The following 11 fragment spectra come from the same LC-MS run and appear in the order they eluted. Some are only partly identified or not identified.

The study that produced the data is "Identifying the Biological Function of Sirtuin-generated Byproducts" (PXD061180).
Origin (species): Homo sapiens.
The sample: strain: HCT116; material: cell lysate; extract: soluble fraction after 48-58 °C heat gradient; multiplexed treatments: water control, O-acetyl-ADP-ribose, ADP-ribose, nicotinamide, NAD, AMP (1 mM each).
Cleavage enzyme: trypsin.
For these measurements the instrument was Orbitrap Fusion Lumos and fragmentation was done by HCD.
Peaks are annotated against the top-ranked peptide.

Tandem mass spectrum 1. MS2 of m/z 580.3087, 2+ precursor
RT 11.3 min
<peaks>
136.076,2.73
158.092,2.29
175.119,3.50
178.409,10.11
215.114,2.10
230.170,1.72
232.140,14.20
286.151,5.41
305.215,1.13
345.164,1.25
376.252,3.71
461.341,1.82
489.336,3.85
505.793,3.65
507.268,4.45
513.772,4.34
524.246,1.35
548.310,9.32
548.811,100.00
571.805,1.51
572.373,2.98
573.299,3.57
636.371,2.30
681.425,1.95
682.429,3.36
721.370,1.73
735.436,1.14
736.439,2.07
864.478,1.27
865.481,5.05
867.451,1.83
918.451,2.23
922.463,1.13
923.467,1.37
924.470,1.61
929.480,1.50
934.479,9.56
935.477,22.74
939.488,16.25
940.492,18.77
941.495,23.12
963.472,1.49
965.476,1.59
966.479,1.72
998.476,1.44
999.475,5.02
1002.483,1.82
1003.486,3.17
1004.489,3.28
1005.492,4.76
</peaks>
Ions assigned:
175.119 → y1+
232.140 → y2+
524.246 → y4+
376.252 → b1+
489.336 → b2+
636.371 → b3+
158.092 → y1-NH3+
215.114 → y2-NH3+
572.373 → b3-CH4SO+
735.436 → b4-CH4SO+
864.478 → b5-CH4SO+
461.341 → a2+
548.310 → parent-CH4SO++
136.076 → immonium Y
305.215 → cleaved tag
Peptide matches:
1. [+304.2071]-ALM[+15.9949]YEGR, fair

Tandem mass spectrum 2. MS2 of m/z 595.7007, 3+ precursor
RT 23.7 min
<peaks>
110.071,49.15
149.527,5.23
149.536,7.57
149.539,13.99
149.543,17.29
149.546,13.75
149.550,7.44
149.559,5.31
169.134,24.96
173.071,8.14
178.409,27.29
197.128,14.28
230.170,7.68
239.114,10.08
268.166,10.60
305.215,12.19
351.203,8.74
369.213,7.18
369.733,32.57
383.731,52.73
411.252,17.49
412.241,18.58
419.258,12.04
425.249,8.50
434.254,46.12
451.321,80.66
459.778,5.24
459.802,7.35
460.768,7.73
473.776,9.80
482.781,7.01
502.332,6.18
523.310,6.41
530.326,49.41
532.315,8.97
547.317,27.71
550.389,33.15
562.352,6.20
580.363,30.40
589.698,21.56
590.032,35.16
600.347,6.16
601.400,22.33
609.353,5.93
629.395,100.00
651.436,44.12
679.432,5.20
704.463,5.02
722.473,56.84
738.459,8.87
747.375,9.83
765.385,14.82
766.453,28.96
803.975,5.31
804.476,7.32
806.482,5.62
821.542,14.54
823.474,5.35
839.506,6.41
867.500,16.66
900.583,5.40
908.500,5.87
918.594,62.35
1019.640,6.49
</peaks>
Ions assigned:
451.321 → y1+
550.389 → y2+
651.436 → y3+
722.473 → y4+
821.542 → y5+
918.594 → y6+
459.802 → y6++
1019.640 → y7+
530.326 → b2+
629.395 → b3+
766.453 → b4+
383.731 → b4++
867.500 → b5+
434.254 → b5++
482.781 → b6++
532.315 → b7++
704.463 → y4-H2O+
900.583 → y6-H2O+
425.249 → b5-H2O++
473.776 → b6-H2O++
523.310 → b7-H2O++
609.353 → b9-H2O++
502.332 → a2+
601.400 → a3+
738.459 → a4+
839.506 → a5+
589.698 → parent-H2O+++
169.134 → PV-CO internal
197.128 → PV internal
239.114 → HT internal
268.166 → PVA internal
369.213 → TPVA internal
110.071 → immonium H
305.215 → cleaved tag
590.032 → parent-H2O+++ iso1
Peptide matches:
1. [+304.2071]-PQVHTPVATVK[+304.2071], firm
Bonds covered: 9 of 10

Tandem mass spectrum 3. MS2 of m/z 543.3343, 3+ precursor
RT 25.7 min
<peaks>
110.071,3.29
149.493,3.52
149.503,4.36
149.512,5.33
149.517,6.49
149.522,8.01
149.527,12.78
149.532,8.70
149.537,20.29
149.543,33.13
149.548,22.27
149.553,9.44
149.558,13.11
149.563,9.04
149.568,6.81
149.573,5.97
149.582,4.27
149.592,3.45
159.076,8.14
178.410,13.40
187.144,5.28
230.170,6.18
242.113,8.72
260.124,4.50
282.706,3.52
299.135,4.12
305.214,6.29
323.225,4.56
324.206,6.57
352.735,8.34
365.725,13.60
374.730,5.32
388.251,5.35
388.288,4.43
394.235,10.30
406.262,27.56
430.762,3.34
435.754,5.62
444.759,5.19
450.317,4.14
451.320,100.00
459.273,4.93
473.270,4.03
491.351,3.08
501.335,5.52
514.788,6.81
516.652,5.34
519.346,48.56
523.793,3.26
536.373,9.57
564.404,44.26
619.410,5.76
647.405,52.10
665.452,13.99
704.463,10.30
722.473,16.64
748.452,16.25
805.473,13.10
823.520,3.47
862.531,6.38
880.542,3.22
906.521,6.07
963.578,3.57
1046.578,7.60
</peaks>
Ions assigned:
451.320 → y1+
564.404 → y2+
282.706 → y2++
665.452 → y3+
722.473 → y4+
823.520 → y5+
880.542 → y6+
406.262 → b1+
519.346 → b2+
647.405 → b3+
748.452 → b4+
805.473 → b5+
906.521 → b6+
704.463 → y4-H2O+
352.735 → y4-H2O++
862.531 → y6-H2O+
963.578 → y7-H2O+
501.335 → b2-H2O+
1046.578 → b8-H2O+
491.351 → a2+
619.410 → a3+
159.076 → TG internal
242.113 → TGT-H2O internal
260.124 → TGT internal
305.214 → cleaved tag
Peptide matches:
1. [+304.2071]-TLQTGTGTLK[+304.2071], firm
Bonds covered: 9 of 9

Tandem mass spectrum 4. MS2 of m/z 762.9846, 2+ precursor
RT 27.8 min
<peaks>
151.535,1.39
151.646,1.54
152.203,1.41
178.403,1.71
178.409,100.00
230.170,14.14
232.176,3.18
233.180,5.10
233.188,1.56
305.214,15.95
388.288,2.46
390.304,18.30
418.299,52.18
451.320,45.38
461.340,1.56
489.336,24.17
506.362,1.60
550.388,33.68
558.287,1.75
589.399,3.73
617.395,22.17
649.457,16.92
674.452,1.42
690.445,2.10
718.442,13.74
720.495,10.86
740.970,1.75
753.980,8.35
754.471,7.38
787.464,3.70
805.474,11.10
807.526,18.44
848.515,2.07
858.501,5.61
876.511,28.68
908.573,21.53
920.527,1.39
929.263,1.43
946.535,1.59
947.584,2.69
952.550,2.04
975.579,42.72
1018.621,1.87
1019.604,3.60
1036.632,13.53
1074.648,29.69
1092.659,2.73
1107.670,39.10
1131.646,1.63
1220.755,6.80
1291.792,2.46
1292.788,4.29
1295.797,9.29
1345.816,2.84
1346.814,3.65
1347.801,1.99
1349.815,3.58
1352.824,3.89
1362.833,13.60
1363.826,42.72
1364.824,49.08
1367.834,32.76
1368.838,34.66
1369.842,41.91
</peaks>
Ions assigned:
451.320 → y1+
550.388 → y2+
649.457 → y3+
720.495 → y4+
807.526 → y5+
908.573 → y6+
1036.632 → y7+
1107.670 → y8+
418.299 → b1+
489.336 → b2+
617.395 → b3+
718.442 → b4+
805.474 → b5+
876.511 → b6+
975.579 → b7+
1074.648 → b8+
1018.621 → y7-H2O+
1019.604 → y7-NH3+
787.464 → b5-H2O+
858.501 → b6-H2O+
390.304 → a1+
461.340 → a2+
589.399 → a3+
690.445 → a4+
848.515 → a6+
947.584 → a7+
753.980 → parent-H2O++
754.471 → parent-NH3++
305.214 → cleaved tag
Peptide matches:
1. [+304.2071]-IAQTSAVVK[+304.2071], firm
Bonds covered: 8 of 8

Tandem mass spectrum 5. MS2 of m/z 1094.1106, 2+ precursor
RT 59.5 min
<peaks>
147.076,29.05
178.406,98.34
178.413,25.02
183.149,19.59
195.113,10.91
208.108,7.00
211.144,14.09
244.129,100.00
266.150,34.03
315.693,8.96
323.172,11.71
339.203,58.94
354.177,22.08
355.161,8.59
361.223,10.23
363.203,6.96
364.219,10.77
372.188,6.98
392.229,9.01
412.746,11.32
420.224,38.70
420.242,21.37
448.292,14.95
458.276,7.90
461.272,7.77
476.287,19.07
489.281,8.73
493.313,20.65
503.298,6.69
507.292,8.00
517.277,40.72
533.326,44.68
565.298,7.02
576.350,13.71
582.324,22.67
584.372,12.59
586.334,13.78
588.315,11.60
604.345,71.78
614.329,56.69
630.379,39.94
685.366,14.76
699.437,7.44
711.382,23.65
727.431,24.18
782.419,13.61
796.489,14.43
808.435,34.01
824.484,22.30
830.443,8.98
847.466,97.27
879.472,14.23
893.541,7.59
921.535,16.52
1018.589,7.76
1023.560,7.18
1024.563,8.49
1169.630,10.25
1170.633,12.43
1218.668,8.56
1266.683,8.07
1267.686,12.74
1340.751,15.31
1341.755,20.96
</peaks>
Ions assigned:
147.076 → y1+
244.129 → y2+
372.188 → y3+
582.324 → y5+
847.466 → y8+
1169.630 → y11+
1266.683 → y12+
420.242 → b1+
533.326 → b2+
630.379 → b3+
727.431 → b4+
824.484 → b5+
921.535 → b6+
1018.589 → b7+
1340.751 → b10+
354.177 → y3-H2O+
355.161 → y3-NH3+
565.298 → y5-NH3+
830.443 → y8-NH3+
699.437 → a4+
796.489 → a5+
893.541 → a6+
266.150 → PPA internal
323.172 → PPQ internal
339.203 → PIQ internal
363.203 → PPAP internal
420.224 → PPPQ internal
476.287 → PPAPI internal
507.292 → PAPIQ internal
517.277 → PPPPQ internal
588.315 → PPQPPA internal
604.345 → PPAPIQ internal
614.329 → PPPPPQ internal
1170.633 → y11+ iso1
1341.755 → b10+ iso1
Peptide matches:
1. [+304.2071]-DLPPPPPPPQPPAPIQPQ, firm
Bonds covered: 12 of 17

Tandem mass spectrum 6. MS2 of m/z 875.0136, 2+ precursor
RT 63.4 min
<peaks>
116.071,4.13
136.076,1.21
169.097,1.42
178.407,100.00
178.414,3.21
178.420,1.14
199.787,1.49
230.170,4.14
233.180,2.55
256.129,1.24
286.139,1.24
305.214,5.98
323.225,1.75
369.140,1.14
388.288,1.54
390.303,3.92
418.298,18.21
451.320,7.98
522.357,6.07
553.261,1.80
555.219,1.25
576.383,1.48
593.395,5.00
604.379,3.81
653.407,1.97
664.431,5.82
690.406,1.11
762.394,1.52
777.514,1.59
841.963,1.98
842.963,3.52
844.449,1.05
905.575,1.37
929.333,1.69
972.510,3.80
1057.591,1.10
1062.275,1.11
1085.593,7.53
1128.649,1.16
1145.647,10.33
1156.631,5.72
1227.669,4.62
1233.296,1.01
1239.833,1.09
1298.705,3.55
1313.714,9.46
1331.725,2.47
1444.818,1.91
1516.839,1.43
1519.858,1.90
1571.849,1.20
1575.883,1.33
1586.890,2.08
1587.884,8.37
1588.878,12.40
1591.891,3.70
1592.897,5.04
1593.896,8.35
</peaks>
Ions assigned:
451.320 → y1+
522.357 → y2+
593.395 → y3+
664.431 → y4+
777.514 → y5+
905.575 → y6+
1145.647 → y8+
1331.725 → y9+
418.298 → b1+
604.379 → b2+
844.449 → b4+
972.510 → b5+
1085.593 → b6+
1156.631 → b7+
1227.669 → b8+
1298.705 → b9+
1313.714 → y9-H2O+
390.303 → a1+
576.383 → a2+
369.140 → E[-18.0106]EQ internal
555.219 → WE[-18.0106]EQ internal
305.214 → cleaved tag
Peptide matches:
1. [+304.2071]-LWE[-18.0106]EQLAAAK[+304.2071], tentative
2. [+304.2071]-LWEE[-18.0106]QLAAAK[+304.2071], tentative
The doubt is over which residue is modified.

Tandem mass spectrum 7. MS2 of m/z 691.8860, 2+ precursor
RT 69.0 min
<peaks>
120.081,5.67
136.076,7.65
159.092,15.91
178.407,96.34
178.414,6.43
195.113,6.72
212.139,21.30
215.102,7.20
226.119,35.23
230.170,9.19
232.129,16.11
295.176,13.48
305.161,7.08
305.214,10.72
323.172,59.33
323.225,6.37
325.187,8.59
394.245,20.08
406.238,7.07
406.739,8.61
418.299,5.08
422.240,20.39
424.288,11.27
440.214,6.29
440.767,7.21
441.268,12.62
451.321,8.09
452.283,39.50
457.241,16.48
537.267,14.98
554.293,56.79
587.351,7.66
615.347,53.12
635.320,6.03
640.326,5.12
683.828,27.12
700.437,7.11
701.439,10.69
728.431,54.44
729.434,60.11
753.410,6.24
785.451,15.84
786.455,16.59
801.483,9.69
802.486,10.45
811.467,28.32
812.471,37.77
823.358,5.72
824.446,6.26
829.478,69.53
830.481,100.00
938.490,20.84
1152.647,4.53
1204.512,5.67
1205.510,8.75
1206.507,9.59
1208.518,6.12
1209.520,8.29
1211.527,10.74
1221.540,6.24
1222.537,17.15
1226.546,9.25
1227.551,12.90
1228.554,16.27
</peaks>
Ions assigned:
232.129 → y2+
457.241 → y4+
554.293 → y5+
452.283 → b1+
615.347 → b2+
728.431 → b3+
829.478 → b4+
215.102 → y2-NH3+
440.214 → y4-NH3+
537.267 → y5-NH3+
811.467 → b4-H2O+
424.288 → a1+
587.351 → a2+
700.437 → a3+
801.483 → a4+
323.172 → PPQ internal
325.187 → PQV internal
422.240 → PPQV internal
120.081 → immonium F
136.076 → immonium Y
305.214 → cleaved tag
Peptide matches:
1. [+304.2071]-FYLTPPQVN, firm
Bonds covered: 6 of 8

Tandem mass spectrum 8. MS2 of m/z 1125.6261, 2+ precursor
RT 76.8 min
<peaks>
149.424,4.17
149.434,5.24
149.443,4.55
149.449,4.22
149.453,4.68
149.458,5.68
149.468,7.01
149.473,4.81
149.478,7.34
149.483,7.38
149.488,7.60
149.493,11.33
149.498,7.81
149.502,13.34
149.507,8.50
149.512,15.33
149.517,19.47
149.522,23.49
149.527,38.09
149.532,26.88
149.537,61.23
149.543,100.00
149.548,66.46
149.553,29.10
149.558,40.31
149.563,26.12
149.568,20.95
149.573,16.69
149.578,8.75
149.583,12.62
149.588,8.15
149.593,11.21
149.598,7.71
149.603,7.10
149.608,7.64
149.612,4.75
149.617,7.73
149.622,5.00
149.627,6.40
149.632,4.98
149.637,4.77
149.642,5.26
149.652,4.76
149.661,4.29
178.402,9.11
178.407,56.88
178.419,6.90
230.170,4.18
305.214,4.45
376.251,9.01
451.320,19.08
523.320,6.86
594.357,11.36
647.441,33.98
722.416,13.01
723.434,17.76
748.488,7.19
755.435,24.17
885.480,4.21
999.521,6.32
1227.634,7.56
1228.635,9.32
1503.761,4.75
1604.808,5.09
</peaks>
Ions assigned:
451.320 → y1+
647.441 → y3+
748.488 → y4+
376.251 → b1+
523.320 → b2+
594.357 → b3+
722.416 → b4+
885.480 → b5+
999.521 → b6+
1227.634 → b8+
305.214 → cleaved tag
1228.635 → b8+ iso1
Peptide matches:
1. [+304.2071]-AFAQYNLDQFTPVK[+304.2071], good
Bonds covered: 10 of 13

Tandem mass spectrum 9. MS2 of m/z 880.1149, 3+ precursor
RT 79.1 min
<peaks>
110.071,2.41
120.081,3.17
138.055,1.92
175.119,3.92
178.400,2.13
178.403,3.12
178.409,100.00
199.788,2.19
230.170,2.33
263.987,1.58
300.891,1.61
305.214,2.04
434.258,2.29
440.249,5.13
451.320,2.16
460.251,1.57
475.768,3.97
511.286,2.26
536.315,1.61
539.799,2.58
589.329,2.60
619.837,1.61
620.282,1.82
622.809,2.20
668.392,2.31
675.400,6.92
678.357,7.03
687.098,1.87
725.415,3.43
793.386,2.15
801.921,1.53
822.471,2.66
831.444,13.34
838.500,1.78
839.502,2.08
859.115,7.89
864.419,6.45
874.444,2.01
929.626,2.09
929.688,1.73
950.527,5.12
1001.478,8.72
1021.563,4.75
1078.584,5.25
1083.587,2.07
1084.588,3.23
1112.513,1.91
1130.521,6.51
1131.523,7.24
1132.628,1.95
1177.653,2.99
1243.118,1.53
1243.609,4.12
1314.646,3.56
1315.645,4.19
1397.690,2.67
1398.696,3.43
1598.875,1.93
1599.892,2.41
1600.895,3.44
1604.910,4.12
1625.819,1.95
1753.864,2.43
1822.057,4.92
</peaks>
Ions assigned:
175.119 → y1+
460.251 → y4+
678.357 → y6+
793.386 → y7+
864.419 → y8+
1001.478 → y9+
1130.521 → y10+
1243.609 → y11+
1314.646 → y12+
434.258 → b1+
675.400 → b3+
822.471 → b4+
950.527 → b6+
1021.563 → b7+
1078.584 → b8+
1177.653 → b9+
1112.513 → y10-H2O+
1397.690 → y13-CH4SO+
874.444 → parent-NH3+++
110.071 → immonium H
120.081 → immonium F
305.214 → cleaved tag
1131.523 → y10+ iso1
1315.645 → y12+ iso1
1398.696 → y13-CH4SO+ iso1
Peptide matches:
1. [+304.2071]-EQLFGAAGVM[+15.9949]AIEHADFAGVER, firm
Bonds covered: 16 of 21

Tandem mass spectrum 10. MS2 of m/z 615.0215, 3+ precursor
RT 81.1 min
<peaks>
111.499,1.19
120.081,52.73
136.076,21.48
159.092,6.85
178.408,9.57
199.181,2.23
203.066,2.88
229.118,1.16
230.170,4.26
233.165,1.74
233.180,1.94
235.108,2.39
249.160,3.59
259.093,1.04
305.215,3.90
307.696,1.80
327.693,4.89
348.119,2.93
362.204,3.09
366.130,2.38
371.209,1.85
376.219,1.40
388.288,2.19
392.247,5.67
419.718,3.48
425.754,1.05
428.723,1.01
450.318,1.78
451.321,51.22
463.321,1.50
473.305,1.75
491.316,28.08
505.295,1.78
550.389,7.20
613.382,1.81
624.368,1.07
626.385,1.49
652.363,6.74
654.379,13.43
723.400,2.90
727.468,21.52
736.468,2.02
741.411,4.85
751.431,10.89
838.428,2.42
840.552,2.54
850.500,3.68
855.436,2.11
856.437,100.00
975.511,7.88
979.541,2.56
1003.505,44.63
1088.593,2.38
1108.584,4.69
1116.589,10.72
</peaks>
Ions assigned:
451.321 → y1+
307.696 → y2++
727.468 → y3+
840.552 → y4+
392.247 → b1+
491.316 → b2+
654.379 → b3+
741.411 → b4+
856.437 → b5+
1003.505 → b6+
1116.589 → b7+
473.305 → b2-H2O+
723.400 → b4-H2O+
838.428 → b5-H2O+
463.321 → a2+
626.385 → a3+
975.511 → a6+
1088.593 → a7+
203.066 → SD internal
348.119 → YSD-H2O internal
366.130 → YSD internal
120.081 → immonium F
136.076 → immonium Y
305.215 → cleaved tag
Peptide matches:
1. [+304.2071]-SVYSDFLLYK[+304.2071], firm
Bonds covered: 9 of 9

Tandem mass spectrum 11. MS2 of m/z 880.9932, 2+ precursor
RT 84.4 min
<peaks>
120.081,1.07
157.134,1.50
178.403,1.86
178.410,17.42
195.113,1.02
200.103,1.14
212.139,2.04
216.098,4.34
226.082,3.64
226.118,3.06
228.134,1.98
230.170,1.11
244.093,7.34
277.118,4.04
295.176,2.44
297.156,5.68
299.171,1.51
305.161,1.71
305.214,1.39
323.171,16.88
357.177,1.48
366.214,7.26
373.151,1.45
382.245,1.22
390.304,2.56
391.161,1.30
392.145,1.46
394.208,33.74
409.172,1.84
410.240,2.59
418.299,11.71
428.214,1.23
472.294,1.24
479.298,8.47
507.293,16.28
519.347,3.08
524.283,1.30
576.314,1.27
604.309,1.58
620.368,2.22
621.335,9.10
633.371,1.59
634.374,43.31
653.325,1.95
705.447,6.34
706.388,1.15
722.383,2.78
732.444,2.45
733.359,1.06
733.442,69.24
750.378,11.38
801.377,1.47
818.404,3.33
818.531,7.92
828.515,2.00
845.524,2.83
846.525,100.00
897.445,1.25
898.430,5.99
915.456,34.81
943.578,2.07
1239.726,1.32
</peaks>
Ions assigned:
409.172 → y3+
818.404 → y7+
915.456 → y8+
418.299 → b1+
519.347 → b2+
634.374 → b3+
733.442 → b4+
846.525 → b5+
943.578 → b6+
1239.726 → b9+
277.118 → y2-H2O+
391.161 → y3-H2O+
392.145 → y3-NH3+
801.377 → y7-NH3+
897.445 → y8-H2O+
898.430 → y8-NH3+
828.515 → b5-H2O+
390.304 → a1+
705.447 → a4+
818.531 → a5+
195.113 → PP internal
200.103 → QA internal
216.098 → NE-CO internal
226.082 → NE-H2O internal
226.118 → PQ internal
228.134 → IN internal
244.093 → NE internal
297.156 → PQA internal
299.171 → AIN internal
323.171 → PPQ internal
357.177 → INE internal
394.208 → PPQA internal
410.240 → PQAI internal
428.214 → AINE internal
507.293 → PPQAI internal
524.283 → PQAIN internal
621.335 → PPQAIN internal
653.325 → PQAINE internal
120.081 → immonium F
305.214 → cleaved tag
Peptide matches:
1. [+304.2071]-ITDVIPPQAINEF, firm
Bonds covered: 8 of 12